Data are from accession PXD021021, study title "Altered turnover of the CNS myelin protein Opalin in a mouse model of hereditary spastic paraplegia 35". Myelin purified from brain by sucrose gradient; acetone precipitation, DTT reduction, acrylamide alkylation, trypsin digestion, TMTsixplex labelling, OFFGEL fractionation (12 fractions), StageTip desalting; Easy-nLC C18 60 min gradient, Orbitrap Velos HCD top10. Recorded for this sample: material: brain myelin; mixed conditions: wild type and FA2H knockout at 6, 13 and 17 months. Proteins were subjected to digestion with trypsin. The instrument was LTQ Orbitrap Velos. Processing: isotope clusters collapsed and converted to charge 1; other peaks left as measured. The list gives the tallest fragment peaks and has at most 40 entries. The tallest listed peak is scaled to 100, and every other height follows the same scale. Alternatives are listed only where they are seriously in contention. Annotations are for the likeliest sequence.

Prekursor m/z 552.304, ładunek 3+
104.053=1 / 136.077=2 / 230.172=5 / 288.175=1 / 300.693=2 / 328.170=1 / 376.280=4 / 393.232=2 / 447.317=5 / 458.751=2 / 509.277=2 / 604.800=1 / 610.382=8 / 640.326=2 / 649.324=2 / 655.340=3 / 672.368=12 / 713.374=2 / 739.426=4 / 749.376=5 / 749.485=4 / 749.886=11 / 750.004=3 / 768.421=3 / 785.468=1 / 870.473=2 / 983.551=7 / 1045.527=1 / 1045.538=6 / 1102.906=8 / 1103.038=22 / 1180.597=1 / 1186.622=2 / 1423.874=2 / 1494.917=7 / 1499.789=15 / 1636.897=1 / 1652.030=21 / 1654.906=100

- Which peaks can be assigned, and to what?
  376.280 = y1 +K[TMT6plex] | 447.317 = y2 +A | 610.382 = y3 +Y | 739.426 = y4 +E | 870.473 = y5 +M | 983.551 = y6 +L | 672.368 = b4 | 393.232 = b5(2+) +L | 458.751 = b6(2+) +M | 1045.538 = b7 +E | 604.800 = b8(2+) +Y | 640.326 = b9(2+) +A | 655.340 = b4-NH3 | 768.421 = b5-NH3 | 1654.906 = precursor | 104.053 = immonium M | 136.077 = immonium Y | 230.172 = intact tag

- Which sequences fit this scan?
  1) [TMT6plex]-GRNDLMEYAK[TMT6plex] (confident)